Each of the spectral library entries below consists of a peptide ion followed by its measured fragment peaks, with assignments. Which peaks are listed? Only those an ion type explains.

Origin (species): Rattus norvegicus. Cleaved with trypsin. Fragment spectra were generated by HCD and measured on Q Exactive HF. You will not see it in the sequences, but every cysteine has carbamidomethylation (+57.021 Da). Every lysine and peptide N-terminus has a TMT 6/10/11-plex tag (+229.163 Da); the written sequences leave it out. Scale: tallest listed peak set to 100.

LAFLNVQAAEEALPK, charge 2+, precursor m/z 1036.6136
230.170 20 whole tag
315.259 5 a1
343.255 13 b1
376.274 7 y1
414.292 16 b2
473.329 100 y2
561.361 18 b3
586.412 10 y3
657.449 8 y4
674.445 15 b4
786.498 6 y5
788.489 19 b5
887.557 15 b6
915.529 4 y6
986.576 8 y7
1015.616 11 b7
1027.596 4 p-H2O²⁺
1028.106 11 p-NH3²⁺
1057.617 7 y8
1086.659 8 b8
1157.685 7 b9
1185.673 9 y9
1284.732 3 y10
1286.733 6 b10
1398.771 6 y11
1415.772 6 b11
1486.818 10 b12
1511.848 3 y12
1599.893 14 b13
1600.900 16 b13 isotope
Chance of being right: 99%

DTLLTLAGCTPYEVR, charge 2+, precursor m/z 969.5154
136.076 25 immonium Y
175.119 70 y1
230.170 100 whole tag
274.187 85 y2
345.198 71 b1
446.246 60 b2
559.330 84 b3
663.346 25 y5
672.415 81 b4
755.452 24 b5-H2O
773.458 69 b5
886.547 38 b6
957.585 44 b7
960.519 40 p-H2O²⁺
981.447 51 y8
1052.484 51 y9
1165.564 31 y10
1266.616 59 y11
1379.697 34 y12
1380.701 34 y12 isotope
Chance of being right: 99%

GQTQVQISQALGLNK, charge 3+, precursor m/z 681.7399
101.072 19 immonium Q
216.098 14 internal SQ
228.135 14 internal QV
230.171 58 whole tag
287.135 15 internal SQA
376.276 81 y1
490.320 62 y2
603.406 24 y3
644.358 47 b4
660.426 100 y4
743.427 40 b5
773.506 40 y5
844.551 19 y6
871.485 74 b6
984.573 15 b7
1059.645 12 y8
Chance of being right: 99%

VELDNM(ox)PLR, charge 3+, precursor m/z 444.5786
102.055 16 immonium E
175.119 62 y1
230.171 53 whole tag
288.203 18 y2
329.239 22 b1
385.256 100 y3
423.246 38 p-CH4SO³⁺
458.282 67 b2
468.296 10 y4-CH4SO
571.367 22 b3
582.339 10 y5-CH4SO
686.394 44 b4
782.420 10 b5-H2O
800.437 30 b5
Chance of being right: 99%